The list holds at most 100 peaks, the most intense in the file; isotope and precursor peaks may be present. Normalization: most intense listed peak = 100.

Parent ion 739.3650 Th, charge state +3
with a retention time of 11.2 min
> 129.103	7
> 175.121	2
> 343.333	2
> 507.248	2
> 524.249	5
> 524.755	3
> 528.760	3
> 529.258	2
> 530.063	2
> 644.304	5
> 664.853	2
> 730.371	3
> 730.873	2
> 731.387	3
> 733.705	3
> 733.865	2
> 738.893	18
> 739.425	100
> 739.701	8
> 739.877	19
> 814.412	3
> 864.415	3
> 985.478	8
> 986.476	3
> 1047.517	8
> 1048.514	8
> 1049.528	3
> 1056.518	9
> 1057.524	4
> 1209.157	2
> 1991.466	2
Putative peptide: KYIDNANGNGLAGNGLHESGSK
How sure: 90%
Modified residues: none; Theoretical neutral mass: 2215.0618 Da; Mass error: +5.1 ppm; Cleavages seen: 6 of 21; Measured neutral mass: 2215.073 Da; Residues the ladder does not order: K1-G10, G13-N14, G15-L16, E18-K22
Fragment assignments:
mz,ion
1056.518,y_11
985.478,y_10
129.103,y_1-H2O
644.304,y_6
524.249,b_10^2+
1057.524,y_11 isotope
814.412,y_8
986.476,y_10 isotope
528.760,y_11^2+
524.755,b_10^2+ isotope
507.248,y_5
529.258,y_11^2+ isotope

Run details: organism=Acididesulfobacillus acetoxydans. Proteolysis: trypsin. The spectra come from Orbitrap Exploris 480, and fragmentation was by HCD.